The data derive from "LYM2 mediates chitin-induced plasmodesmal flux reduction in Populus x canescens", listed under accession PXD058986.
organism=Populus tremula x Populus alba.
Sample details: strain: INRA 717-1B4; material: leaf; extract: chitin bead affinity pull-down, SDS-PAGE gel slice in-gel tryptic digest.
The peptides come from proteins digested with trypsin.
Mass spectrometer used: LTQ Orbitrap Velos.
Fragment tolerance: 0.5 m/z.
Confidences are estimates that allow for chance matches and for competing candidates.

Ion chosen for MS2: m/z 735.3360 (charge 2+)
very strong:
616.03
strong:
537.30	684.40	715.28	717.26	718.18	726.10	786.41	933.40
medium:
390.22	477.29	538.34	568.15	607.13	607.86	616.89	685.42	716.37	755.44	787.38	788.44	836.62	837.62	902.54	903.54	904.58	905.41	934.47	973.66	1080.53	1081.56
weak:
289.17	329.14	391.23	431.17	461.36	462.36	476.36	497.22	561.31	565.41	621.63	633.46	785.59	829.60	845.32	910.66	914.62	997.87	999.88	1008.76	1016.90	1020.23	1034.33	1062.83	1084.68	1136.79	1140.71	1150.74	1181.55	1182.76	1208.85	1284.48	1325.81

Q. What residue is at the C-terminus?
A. That is arginine (R).

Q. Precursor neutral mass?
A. From (m/z − 1.00728) × 2 we get 1468.657 Da.

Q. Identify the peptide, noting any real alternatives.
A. [-17.0265]-QQPC[+57.0215]AFAFFTNR
Certainty: 0.99

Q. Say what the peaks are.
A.
616.03: y10^2+
537.30: y4
786.41: b7
684.40: y5
933.40: b8
715.28: b6
755.44: y6
902.54: y7
934.47: b8 iso1
787.38: b7 iso1
568.15: b5
685.42: y5 iso1
1080.53: b9
390.22: y3
903.54: y7 iso1
538.34: y4 iso1
1081.56: b9 iso1
905.41: a8
973.66: y8
1181.55: b10
497.22: b4
289.17: y2
391.23: y3 iso1

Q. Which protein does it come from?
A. CSC1-like protein ERD4 (D5086_0000120180, A0A4U5QA74), residues 312 to 323 (not unique: other genes encoding it, 1).

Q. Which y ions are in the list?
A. y2, y3, y4, y5, y6, y7, y8 and y10.

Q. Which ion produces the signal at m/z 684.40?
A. Peak m/z 684.40 -> y5: the last 5 residues (FFTNR), charge 1+.